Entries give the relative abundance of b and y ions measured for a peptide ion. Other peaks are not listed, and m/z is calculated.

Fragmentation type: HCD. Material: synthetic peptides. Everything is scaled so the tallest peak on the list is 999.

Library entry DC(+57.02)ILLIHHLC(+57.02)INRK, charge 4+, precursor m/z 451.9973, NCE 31
147.11 50 y1
276.06 460 b2
303.21 20 y2
314.18 30 y7 3+
345.69 30 y5 2+
359.86 120 y8 3+
389.15 90 b3
397.56 140 y9 3+
402.23 90 y6 2+
417.26 100 y3
435.25 220 y10 3+
470.76 519 y7 2+
472.95 410 y11 3+
502.23 40 b4
510.64 70 y12 3+
530.34 80 y4
539.29 929 y8 2+
558.31 20 b9 2+
595.83 769 y9 2+
652.37 999 y10 2+
690.37 220 y5
708.92 509 y11 2+
803.46 250 y6
940.51 250 y7
1077.57 30 y8

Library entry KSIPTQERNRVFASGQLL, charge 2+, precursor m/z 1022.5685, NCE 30
245.19 115 y2
329.22 346 b3
588.34 115 y6
605.84 269 b10 2+
630.86 154 y11 2+
655.38 192 b6
728.90 192 b12 2+
764.42 230 b13 2+
784.42 384 b7
807.94 115 b14 2+
836.45 307 b15 2+
858.46 999 y15 2+
900.48 423 b16 2+
915.01 346 y16 2+
940.52 154 b8
957.02 692 b17 2+
958.52 500 y17 2+
1054.56 115 b9
1104.62 230 y10
1260.72 230 y11

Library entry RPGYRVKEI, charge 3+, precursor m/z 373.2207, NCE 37
132.10 380 y1
254.16 150 b2
311.18 210 b3
315.68 999 b5 2+
365.21 330 b6 2+
429.26 609 b7 2+
474.25 460 b4
493.78 130 b8 2+
630.35 30 b5
729.42 80 b6
864.49 70 y7
961.55 30 y8

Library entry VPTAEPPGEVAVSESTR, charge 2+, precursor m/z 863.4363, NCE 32
175.12 20 y1
197.13 70 b2
298.18 60 b3
363.20 30 y3
369.21 100 b4
498.26 240 b5
566.29 80 y11 2+
579.27 60 y5
595.31 20 b6
614.81 999 y12 2+
678.34 30 y6
749.38 70 b8
813.90 30 y16 2+
848.45 60 y8
977.49 20 b10
1034.51 70 y10
1131.56 190 y11
1228.62 879 y12
1357.66 70 y13
1428.70 50 y14
1529.74 50 y15

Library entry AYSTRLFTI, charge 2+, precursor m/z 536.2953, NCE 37
132.10 160 y1
233.15 180 y2
235.11 110 b2
322.14 10 b3
579.29 160 b5
649.40 50 y5
692.37 70 b6
750.45 110 y6
837.48 999 y7
839.44 90 b7
940.49 40 b8
1000.55 60 y8

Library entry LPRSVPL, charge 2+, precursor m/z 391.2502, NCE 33
132.10 20 y1
211.14 30 b2
227.64 10 b4 2+
229.15 949 y2
325.70 30 b6 2+
367.25 90 b3
454.28 440 b4
553.35 999 b5
571.36 50 y5
650.40 10 b6
668.41 460 y6

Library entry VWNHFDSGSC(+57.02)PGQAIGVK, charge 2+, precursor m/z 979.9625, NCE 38
147.11 697 y1
246.18 250 y2
286.15 473 b2
303.20 999 y3
400.20 237 b3
416.29 749 y4
487.32 486 y5
537.26 355 b4
684.33 342 b5
769.46 828 y8
780.37 118 y15 2+
799.35 263 b6
886.38 118 b7
929.49 118 y9
943.41 92 b8
1030.44 250 b9
1073.54 105 y11
1190.47 197 b10
1275.60 263 y13

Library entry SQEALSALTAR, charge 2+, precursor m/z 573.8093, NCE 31
175.12 50 y1
216.10 869 b2
246.16 40 y2
345.14 350 b3
347.20 120 y3
416.18 230 b4
460.29 160 y4
529.26 40 b5
531.32 260 y5
618.36 909 y6
687.33 10 b7
731.44 559 y7
802.48 629 y8
931.52 999 y9